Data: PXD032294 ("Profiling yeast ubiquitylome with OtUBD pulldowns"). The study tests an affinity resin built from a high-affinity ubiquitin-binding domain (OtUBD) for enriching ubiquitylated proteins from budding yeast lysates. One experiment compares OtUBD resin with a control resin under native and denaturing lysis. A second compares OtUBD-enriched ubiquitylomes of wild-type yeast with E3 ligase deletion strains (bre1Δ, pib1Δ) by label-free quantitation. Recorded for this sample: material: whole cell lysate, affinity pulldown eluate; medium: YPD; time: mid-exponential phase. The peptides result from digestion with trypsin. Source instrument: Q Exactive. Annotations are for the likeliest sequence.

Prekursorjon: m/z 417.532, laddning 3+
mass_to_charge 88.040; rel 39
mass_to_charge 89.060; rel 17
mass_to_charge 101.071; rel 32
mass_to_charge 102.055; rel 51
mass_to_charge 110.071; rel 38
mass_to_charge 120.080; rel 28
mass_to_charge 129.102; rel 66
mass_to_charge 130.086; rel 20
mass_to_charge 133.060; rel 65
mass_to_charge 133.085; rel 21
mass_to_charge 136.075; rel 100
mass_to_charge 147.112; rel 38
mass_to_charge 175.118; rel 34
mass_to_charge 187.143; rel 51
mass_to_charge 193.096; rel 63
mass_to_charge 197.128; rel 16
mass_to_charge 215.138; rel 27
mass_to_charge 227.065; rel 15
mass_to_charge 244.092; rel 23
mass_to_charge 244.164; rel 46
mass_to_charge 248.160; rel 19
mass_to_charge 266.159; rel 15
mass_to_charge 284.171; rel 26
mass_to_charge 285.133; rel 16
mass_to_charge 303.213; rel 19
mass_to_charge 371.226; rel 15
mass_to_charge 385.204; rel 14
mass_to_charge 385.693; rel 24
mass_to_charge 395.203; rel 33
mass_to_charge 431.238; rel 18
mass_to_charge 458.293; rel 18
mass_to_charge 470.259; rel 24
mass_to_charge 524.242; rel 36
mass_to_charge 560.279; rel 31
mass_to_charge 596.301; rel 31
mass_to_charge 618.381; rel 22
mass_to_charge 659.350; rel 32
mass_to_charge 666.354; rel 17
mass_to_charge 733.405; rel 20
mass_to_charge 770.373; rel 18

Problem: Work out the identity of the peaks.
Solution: 147.112 is y1 +K, 284.171 is y2 +H, 431.238 is y3 +F, 560.279 is y4 +E, 659.350 is y5 +V, 244.092 is b2 +DQ, 129.102 is y1-H2O, 130.086 is y1-NH3, 266.159 is y2-H2O, 770.373 is y6-NH3, 385.204 is y6-H2O^2+, 385.693 is y6-NH3^2+, 227.065 is b2-NH3, 88.040 is a1, 101.071 is immonium Q, 102.055 is immonium E, 110.071 is immonium H, 120.080 is immonium F, 136.075 is immonium Y

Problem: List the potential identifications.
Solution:
* DQGYQVEFHK, probability 0.99